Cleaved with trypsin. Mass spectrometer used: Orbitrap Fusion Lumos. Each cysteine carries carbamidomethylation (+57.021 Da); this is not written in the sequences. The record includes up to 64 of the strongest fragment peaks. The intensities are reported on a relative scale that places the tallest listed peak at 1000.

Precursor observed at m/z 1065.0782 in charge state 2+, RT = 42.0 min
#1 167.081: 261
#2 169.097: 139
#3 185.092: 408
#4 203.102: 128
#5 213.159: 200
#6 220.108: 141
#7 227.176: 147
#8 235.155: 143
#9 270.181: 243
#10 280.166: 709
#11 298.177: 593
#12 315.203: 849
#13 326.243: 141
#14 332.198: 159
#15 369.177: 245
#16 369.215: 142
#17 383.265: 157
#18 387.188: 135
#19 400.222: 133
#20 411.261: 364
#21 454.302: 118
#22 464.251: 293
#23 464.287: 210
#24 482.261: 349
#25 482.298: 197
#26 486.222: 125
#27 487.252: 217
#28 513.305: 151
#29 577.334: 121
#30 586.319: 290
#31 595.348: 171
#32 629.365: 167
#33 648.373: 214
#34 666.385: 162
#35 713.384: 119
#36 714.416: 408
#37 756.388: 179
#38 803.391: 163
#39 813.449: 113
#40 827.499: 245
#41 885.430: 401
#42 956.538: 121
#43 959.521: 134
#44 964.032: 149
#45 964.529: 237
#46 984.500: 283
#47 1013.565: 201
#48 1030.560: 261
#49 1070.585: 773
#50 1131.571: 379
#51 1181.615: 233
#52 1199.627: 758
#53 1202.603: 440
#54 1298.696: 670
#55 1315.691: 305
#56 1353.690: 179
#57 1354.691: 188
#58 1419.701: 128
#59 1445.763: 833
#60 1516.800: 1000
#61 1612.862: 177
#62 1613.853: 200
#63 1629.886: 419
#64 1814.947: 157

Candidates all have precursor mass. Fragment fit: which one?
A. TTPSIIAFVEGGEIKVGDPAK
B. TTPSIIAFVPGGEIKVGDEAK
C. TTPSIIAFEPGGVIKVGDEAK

A, namely TTPSIIAFVEGGEIKVGDPAK. Ion types: b and y; matched: 17 for A, 8 for B and 7 for C.

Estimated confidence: high, 99%
Peak identities: 169.097 -> internal-PA, 185.092 -> b2-H2O, 203.102 -> b2, 227.176 -> internal-II, 298.177 -> y3-NH3, 315.203 -> y3, 332.198 -> internal-IAF, 369.177 -> b4-H2O, 387.188 -> b4, 400.222 -> internal-KVGD, 411.261 -> internal-PSII, 482.261 -> b5-H2O, 482.298 -> internal-PSIIA, 487.252 -> y5, 586.319 -> y6, 595.348 -> b6-H2O, 629.365 -> internal-PSIIAF, 666.385 -> b7-H2O, 714.416 -> y7, 813.449 -> b8-H2O, 827.499 -> y8, 956.538 -> y9, 964.032 -> y19 2+, 964.529 -> y19 2+ M+1, 1013.565 -> y10, 1070.585 -> y11, 1181.615 -> y12-H2O, 1199.627 -> y12, 1298.696 -> y13, 1445.763 -> y14, 1516.800 -> y15, 1612.862 -> y16-NH3, 1613.853 -> y16-NH3 M+1, 1629.886 -> y16, 1814.947 -> b18